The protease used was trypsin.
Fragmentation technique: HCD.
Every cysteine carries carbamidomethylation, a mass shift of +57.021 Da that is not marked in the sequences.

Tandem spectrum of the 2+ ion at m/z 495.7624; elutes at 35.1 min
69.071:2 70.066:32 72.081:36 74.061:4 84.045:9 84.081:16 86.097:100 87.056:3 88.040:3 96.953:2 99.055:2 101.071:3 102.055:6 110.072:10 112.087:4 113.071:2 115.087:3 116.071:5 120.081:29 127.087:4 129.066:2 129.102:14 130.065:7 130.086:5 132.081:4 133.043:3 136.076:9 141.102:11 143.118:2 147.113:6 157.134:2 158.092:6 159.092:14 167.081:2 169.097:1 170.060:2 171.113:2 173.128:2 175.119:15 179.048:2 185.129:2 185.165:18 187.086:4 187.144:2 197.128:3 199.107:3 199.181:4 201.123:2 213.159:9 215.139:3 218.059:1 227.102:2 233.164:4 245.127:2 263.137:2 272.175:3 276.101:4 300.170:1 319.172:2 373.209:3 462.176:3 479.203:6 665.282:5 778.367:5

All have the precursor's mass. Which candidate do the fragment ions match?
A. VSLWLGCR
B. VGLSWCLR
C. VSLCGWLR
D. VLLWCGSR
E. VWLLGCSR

Best fit: D
Series b and y, matched ions: 1 for A, 1 for B, 1 for C, 6 for D and 2 for E.

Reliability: 99%
Labelled peaks:
* 72.081 = imm V
* 86.097 = imm L/I
* 112.087 = imm R-17
* 133.043 = imm C(cam)
* 158.092 = y1-17
* 159.092 = imm W
* 175.119 = y1
* 185.165 = a2
* 213.159 = b2
* 218.059 = CG internal
* 245.127 = y2-17
* 272.175 = LW-28 internal
* 300.170 = LW internal
* 319.172 = y3
* 462.176 = y4-17
* 479.203 = y4
* 665.282 = y5
* 778.367 = y6